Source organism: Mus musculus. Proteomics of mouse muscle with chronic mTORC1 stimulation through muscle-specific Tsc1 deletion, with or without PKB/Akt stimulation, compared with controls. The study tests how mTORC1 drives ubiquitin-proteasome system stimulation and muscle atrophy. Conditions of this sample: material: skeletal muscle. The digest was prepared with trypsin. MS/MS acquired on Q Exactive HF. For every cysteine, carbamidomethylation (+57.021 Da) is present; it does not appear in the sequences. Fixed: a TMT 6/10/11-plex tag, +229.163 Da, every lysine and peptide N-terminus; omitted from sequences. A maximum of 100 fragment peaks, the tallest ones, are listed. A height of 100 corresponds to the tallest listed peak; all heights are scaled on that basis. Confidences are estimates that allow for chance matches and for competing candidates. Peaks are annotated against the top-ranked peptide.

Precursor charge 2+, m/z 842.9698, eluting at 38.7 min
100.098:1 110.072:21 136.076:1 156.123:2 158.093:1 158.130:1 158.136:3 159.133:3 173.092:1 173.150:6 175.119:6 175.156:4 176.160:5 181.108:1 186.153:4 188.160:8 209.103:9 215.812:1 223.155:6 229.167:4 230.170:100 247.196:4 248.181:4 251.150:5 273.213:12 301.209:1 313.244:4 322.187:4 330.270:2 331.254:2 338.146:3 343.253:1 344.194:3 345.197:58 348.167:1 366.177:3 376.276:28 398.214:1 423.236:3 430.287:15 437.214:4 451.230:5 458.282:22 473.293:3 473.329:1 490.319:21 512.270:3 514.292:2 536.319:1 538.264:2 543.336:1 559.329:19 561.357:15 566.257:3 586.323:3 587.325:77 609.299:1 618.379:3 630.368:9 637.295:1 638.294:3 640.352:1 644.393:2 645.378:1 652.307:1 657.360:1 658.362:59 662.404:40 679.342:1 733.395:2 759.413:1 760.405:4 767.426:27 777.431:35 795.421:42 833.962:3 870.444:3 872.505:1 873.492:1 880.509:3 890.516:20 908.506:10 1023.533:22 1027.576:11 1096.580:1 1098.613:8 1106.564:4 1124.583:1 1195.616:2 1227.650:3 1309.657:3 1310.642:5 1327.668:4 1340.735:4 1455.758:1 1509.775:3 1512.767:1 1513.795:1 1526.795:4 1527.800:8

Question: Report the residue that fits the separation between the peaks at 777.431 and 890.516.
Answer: The difference is 113.085, which corresponds to leucine or isoleucine (L/I), residue mass 113.084.

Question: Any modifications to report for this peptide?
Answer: No, none.

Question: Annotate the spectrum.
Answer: imm. H = 110.07 | int. TA = 173.09 | int. AH-CO = 181.11 | int. AH = 209.10 | int. HI-CO = 223.16 | intact tag = 230.17 | int. HI = 251.15 | int. AHI = 322.19 | int. EAH = 338.15 | b_1 = 345.20 | int. HID = 366.18 | y_1 = 376.28 | b_5++ = 398.21 | a_2 = 430.29 | int. AHID = 437.21 | int. LEAH = 451.23 | b_2 = 458.28 | y_2-NH3 = 473.29 | y_2 = 490.32 | b_7++ = 512.27 | y_7++ = 514.29 | a_3 = 559.33 | y_3 = 561.36 | b_3 = 587.33 | a_4 = 630.37 | b_4-H2O = 640.35 | y_4-H2O = 644.39 | y_4-NH3 = 645.38 | b_4 = 658.36 | y_4 = 662.40 | y_5-NH3 = 760.41 | a_5 = 767.43 | y_5 = 777.43 | b_5 = 795.42 | p-H2O++ = 833.96 | y_6-H2O = 872.51 | y_6-NH3 = 873.49 | a_6 = 880.51 | y_6 = 890.52 | b_6 = 908.51 | b_7 = 1023.53 | y_7 = 1027.58 | a_8 = 1096.58 | y_8 = 1098.61 | b_8-H2O = 1106.56 | b_8 = 1124.58 | b_9 = 1195.62 | y_9 = 1227.65 | b_10 = 1309.66 | y_10 = 1340.74

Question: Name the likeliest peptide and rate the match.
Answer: DLEAHIDTANK, probability 0.99

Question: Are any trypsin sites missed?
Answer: It has none.

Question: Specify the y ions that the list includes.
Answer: y1, y2, y3, y4, y5, y6, y7, y8, y9 and y10.

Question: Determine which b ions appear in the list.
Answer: b1, b2, b3, b4, b5, b6, b7, b8, b9 and b10.

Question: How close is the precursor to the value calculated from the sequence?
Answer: Calculation gives m/z 842.9671, hence an error of +3.1 ppm.